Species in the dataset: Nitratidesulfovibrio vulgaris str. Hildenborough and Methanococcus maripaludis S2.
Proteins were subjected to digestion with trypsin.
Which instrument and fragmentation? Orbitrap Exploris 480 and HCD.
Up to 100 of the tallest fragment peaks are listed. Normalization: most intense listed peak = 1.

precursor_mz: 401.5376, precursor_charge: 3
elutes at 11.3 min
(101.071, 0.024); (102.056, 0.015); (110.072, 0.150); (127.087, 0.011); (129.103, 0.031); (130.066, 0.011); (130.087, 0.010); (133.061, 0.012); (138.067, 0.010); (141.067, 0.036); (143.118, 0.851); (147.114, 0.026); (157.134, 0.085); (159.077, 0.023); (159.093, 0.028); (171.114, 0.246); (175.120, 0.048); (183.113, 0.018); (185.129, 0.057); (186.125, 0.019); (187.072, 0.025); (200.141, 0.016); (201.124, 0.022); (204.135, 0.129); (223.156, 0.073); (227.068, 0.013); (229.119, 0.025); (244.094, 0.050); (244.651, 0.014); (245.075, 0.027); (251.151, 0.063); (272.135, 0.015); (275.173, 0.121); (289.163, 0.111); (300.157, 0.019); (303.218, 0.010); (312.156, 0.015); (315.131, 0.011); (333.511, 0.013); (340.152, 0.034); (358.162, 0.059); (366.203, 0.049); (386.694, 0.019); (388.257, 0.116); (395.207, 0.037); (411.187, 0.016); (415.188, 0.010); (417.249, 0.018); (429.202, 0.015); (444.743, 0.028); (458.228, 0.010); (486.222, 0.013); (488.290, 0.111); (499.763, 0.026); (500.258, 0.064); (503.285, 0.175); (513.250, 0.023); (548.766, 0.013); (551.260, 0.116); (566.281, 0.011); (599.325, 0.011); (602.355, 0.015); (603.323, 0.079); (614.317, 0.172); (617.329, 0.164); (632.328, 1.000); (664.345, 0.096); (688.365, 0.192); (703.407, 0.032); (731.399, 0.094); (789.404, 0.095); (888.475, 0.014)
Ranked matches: {"ADQVWDGQKR": "90%"}
PTMs: none; Chemical formula: C51H79N17O17; Calculated mass: 1201.5840 Da; Precursor error: +5.8 ppm; Species: Nitratidesulfovibrio vulgaris; Measured neutral mass: 1201.591 Da; Residues the ladder does not order: G7-Q8
Identified fragments: y1 (175.120); y2 (303.218); y4 (488.290); y4(2+) (244.651); y5 (603.323); y6 (789.404); y6(2+) (395.207); y7 (888.475); y7(2+) (444.743); y9(2+) (566.281); b2 (187.072); b3 (315.131); y6-NH3(2+) (386.694); y8-H2O(2+) (499.763); y8-NH3(2+) (500.258); a2 (159.077); imm. Q (101.071); imm. W (159.093)
Probable second peptide in the scan: AVEDLAGK [z=2] - y1 (147.114); b2 (171.114); y2 (204.135); y3 (275.173); b3 (300.157); y4 (388.257); y5 (503.285); y6 (632.328); y7 (731.399)